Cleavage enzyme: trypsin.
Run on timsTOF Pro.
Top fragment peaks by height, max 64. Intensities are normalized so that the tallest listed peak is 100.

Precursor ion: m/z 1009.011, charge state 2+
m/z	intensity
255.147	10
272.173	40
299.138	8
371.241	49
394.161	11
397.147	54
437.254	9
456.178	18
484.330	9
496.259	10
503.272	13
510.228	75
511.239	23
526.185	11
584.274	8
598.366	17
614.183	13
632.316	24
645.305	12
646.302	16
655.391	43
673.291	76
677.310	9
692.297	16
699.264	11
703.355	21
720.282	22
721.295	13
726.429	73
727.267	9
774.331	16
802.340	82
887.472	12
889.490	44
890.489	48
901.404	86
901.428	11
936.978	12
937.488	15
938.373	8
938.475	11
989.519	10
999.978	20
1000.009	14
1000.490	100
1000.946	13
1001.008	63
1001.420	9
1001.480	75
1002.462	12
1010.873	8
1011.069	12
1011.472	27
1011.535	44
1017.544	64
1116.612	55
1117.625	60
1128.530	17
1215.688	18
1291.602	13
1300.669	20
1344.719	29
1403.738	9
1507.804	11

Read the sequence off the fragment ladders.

With a charge of 2+, the precursor at m/z 1009.011 amounts to 2016.007 Da as a neutral molecule.

With water plus a proton (19.018) as the starting point, the y ladder from the C-terminus reads:
y2 272.173: +253.155 = a gap that fits P + R (order open)
y3 371.241: +99.068 = V
y4 484.330: +113.089 = L/I
y5 598.366: +114.036 = N
y6 655.391: +57.025 = G
y7 726.429: +71.038 = A
y8 889.490: +163.061 = Y
y9 1017.544: +128.054 = Q
y10 1116.612: +99.068 = V
y11 1215.688: +99.076 = V
y12 1344.719: +129.031 = E
From: last y ion; to: whole peptide (MH+); difference: 672.30 = a gap, not read here

For the b series, read from the N-terminus and start from a proton (1.007):
b? 397.147: +396.140 = a gap, not read here
b? 510.228: +113.081 = L/I
b? 673.291: +163.063 = Y
b? 802.340: +129.049 = E
b? 901.404: +99.064 = V
b? 1000.490: +99.086 = V
b? 1128.530: +128.040 = Q
b? 1291.602: +163.072 = Y

Reading, N- to C-terminus: [396.140 Da]LYEVVQYAGNLV[253.155 Da] (unresolved stretches are given as masses). L = Leu or Ile.

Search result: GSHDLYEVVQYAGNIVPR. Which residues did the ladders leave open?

GSHD weighs 396.139, for the gap of 396.140.
PR weighs 253.154, for the gap of 253.155.
The peptide's calculated mass is 2016.006 Da.

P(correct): 0.99
Matched peaks: 255.15: y2-NH3; 272.17: y2; 371.24: y3; 397.15: b4; 484.33: y4; 510.23: b5; 598.37: y5; 645.31: a6; 646.30: b11(2+); 655.39: y6; 673.29: b6; 726.43: y7; 802.34: b7; 889.49: y8; 890.49: y8 13C; 901.40: b8; 936.98: y16(2+); 937.49: y16(2+) 13C; 1000.01: precursor-H2O(2+); 1000.49: b9; 1017.54: y9; 1116.61: y10; 1117.63: y10 13C; 1128.53: b10; 1215.69: y11; 1291.60: b11; 1344.72: y12; 1507.80: y13